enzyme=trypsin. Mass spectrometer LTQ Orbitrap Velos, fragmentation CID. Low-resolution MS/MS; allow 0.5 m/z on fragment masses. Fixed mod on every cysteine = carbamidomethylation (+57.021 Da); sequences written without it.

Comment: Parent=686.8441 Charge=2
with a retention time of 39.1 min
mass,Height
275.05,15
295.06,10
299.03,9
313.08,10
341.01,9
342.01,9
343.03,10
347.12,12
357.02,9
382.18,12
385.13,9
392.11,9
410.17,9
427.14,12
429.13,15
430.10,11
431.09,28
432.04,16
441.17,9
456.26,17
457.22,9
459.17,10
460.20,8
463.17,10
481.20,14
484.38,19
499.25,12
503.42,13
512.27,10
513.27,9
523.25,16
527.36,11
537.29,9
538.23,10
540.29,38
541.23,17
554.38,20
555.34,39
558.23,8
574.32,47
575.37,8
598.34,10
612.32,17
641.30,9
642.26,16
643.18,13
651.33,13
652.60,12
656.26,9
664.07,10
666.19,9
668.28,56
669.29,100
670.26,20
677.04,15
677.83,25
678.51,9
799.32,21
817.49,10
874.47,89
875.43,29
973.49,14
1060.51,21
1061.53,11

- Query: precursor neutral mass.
  Mass (neutral) 1371.674 Da, computed as (m/z − 1.00728) × 2.

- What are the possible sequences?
  PGSASVGQDAGVATR [confident, 99%]

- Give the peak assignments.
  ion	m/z
b4-H2O	295.06
b4	313.08
y3	347.12
b5-H2O	382.18
b6-H2O	481.20
b6	499.25
y5	503.42
b7-H2O	538.23
y6	574.32
y6 13C	575.37
parent-H2O++	677.83
b9	799.32
y8	817.49
y9	874.47
y9 13C	875.43
y10	973.49
y11	1060.51
y11 13C	1061.53